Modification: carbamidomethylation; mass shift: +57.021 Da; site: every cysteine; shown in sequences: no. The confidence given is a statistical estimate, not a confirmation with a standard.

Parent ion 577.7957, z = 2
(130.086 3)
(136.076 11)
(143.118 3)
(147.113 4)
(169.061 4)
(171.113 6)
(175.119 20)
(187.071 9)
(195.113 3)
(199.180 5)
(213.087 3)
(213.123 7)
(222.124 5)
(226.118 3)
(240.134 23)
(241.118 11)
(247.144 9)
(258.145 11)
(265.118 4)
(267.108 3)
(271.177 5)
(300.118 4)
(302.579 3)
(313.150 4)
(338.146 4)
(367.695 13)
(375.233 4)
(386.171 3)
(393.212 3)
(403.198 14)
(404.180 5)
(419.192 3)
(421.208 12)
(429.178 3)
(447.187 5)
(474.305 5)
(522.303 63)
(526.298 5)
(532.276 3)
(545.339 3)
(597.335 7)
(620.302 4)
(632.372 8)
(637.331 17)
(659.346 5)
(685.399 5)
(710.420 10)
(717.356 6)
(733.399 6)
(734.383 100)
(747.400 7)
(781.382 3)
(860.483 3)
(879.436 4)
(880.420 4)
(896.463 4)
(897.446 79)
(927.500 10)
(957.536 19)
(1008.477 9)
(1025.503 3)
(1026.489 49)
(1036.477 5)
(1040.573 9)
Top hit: KEYPN[+0.9840]SFIR
Certainty: 98%
Modifications: deamidation on N5
Formula: C53H79N13O16
Monoisotopic mass: 1153.5768 Da
Precursor error: +0.1 ppm
Explained intensity: 69%
Backbone bonds with an ion: 6 of 8
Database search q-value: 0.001
From protein: Ribulose bisphosphate carboxylase small subunit, chloroplastic (RBCS, A0A151T097)
Protein positions: 147-155
Residues whose order the peaks leave open: S6-I8
Interpreted peaks:
immonium Y 136.076
y1 175.119
internal-PN[+0.9840] 213.087
b2-H2O 240.134
b2-NH3 241.118
b2 258.145
y2-NH3 271.177
internal-PN[+0.9840]S 300.118
y6²⁺ 367.695
a3 393.212
b3-H2O 403.198
b3-NH3 404.180
b3 421.208
internal-PN[+0.9840]SF 447.187
y4 522.303
y5-NH3 620.302
y5 637.331
y6-NH3 717.356
y6 734.383
y7-H2O 879.436
y7-NH3 880.420
y7 897.446
y8-H2O 1008.477
y8 1026.489

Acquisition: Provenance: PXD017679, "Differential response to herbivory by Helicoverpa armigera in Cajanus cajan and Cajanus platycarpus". The specimen is from Cajanus cajan. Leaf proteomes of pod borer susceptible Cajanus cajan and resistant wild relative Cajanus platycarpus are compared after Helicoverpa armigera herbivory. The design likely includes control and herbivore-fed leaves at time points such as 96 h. Sample details: material: leaf. The enzyme used for digestion was trypsin. Recorded on Q Exactive HF.